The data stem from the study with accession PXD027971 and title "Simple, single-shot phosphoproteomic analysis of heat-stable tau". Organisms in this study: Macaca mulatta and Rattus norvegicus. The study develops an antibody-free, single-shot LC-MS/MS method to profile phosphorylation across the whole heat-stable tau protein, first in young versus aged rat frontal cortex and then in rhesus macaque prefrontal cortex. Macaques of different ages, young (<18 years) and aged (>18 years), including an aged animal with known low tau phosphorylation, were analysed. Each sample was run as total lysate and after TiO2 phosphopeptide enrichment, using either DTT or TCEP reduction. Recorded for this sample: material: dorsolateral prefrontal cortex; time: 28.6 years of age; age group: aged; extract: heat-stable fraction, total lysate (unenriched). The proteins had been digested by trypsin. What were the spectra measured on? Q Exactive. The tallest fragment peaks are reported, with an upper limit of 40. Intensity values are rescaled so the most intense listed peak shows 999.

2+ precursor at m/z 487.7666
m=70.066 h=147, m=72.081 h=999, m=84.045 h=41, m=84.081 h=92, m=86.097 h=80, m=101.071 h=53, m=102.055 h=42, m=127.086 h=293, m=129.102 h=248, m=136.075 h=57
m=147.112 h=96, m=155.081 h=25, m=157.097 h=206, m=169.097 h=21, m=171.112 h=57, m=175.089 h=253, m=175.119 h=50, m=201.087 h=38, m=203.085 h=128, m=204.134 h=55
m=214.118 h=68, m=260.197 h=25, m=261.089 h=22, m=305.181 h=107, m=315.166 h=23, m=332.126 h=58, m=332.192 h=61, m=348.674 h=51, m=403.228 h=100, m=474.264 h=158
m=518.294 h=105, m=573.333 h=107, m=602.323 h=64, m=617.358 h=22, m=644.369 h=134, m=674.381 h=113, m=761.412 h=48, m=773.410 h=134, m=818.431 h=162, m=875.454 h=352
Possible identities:
#1 VGGSGVNVSAK (confidence 0.99)
Modified residues: none; Monoisotopic mass: 973.5193 Da; Precursor mass error: -0.6 ppm; Cleavages seen: 8 of 10; Protein: AHNAK nucleoprotein (AHNAK, A0A5F7ZZ82); Residues: 342-352; Organism: Macaca mulatta; Measured neutral mass: 973.519 Da; Stretches of unproven order: N7-V8, S9-A10
Peak assignments: immonium V = 72.081 | immonium K-NH3 = 84.081 | a2 = 129.102 | y1 = 147.112 | b2 = 157.097 | b3 = 214.118 | y3 = 305.181 | y5 = 518.294 | y6 = 617.358 | y7 = 674.381 | y8 = 761.412 | y9 = 818.431 | y10 = 875.454